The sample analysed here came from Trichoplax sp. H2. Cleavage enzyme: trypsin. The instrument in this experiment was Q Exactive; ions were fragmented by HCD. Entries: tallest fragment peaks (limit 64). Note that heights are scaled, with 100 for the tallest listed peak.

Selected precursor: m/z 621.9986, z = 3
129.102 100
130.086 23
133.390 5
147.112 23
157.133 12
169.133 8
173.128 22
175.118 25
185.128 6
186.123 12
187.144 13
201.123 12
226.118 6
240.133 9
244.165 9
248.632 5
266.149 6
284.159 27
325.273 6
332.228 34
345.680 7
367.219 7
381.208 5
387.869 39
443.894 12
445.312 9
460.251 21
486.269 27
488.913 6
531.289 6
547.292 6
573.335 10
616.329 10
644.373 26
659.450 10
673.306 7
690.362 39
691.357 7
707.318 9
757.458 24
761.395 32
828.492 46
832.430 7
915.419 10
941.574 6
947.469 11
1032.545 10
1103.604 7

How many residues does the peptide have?
The peptide has 17 residues.

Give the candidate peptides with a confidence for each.
RTDIFGAADEETIIGKK, probability 0.99

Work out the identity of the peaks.
y1-H2O+	129.102
b6+	690.362
y3+	332.228
b7+	761.395
b4+	486.269
y1+	147.112
y1-NH3+	130.086
b9+	947.469
y12++	616.329
y9+	1032.545
y6+	659.450
y4+	445.312
y10+	1103.604
b6++	345.680
b8+	832.430
b7++	381.208

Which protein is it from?
Splicing factor 3A subunit 1 (TRIADDRAFT_19623, B3RL27, Trichoplax adhaerens), residues 415 to 431.

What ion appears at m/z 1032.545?
m/z: 1032.545 | Ion: y9+ | Description: the last 9 residues (DEETIIGKK), charge 1+